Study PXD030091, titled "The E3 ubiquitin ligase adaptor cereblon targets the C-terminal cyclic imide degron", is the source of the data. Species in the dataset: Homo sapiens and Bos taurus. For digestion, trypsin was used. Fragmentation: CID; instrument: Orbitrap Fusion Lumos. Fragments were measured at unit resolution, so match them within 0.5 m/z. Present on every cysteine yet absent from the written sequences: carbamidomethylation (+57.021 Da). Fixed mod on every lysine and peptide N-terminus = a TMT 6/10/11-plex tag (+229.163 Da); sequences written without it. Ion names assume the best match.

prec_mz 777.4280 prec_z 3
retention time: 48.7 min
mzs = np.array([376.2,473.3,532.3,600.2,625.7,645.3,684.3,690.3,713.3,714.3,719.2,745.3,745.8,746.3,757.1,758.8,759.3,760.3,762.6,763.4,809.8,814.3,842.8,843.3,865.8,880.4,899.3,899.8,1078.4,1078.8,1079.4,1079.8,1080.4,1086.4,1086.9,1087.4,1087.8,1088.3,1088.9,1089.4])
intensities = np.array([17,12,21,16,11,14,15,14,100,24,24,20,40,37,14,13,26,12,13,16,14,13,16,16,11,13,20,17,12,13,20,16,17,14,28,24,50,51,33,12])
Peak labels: 532.3 (y2 +KR), 880.4 (y5 +SNF), 690.3 (y10^2+), 759.3 (y11^2+ +H), 809.8 (y12^2+ +T), 865.8 (y13^2+ +I), 600.2 (b3 +NQQ), 713.3 (b4 +I), 814.3 (b5 +T), 625.7 (b9^2+), 899.8 (b14^2+), 1078.8 (b15^2+ +K), 714.3 (b4 M+1)
Proposed sequence: NQQITHANNTVSNFKR [99%]
PTMs: only the fixed ones
Chemical formula: C94[13C]8H166N30[15N]2O30
Monoisotopic mass: 2329.2657 Da
Bond coverage: 8 of 15
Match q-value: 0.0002
Organism: Homo sapiens
Order taken from the database: N1-Q3, A7-N9, T10-V11, S12-F14